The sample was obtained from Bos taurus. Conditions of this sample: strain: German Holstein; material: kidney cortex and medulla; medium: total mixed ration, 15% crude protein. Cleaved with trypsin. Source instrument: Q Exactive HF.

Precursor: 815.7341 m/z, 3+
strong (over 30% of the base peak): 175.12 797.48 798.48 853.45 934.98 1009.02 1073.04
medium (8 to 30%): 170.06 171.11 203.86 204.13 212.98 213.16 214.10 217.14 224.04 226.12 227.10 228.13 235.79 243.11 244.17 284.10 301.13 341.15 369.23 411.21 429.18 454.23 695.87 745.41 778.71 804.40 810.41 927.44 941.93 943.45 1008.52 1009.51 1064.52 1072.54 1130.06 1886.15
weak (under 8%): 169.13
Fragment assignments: y2 +GK 204.13 | y10 1064.52 | y13(2+) +LGR 695.87 | y14(2+) +V 745.41 | y16(2+) +SE 853.45 | y17(2+) +Y 934.98 | y18(2+) +F 1008.52 | y19(2+) +Q 1072.54 | b2 +WN 301.13 | b3 +Q 429.18 | b2-17 284.10 | y18(2+) isotope 1009.02 | y19(2+) isotope 1073.04
Match: WNQFYSEVLGRPTTLSETMGK isolated at M+1 - unlikely; or WNQ[+0.9840]FYSEVLGRPTTLSETMGK - unlikely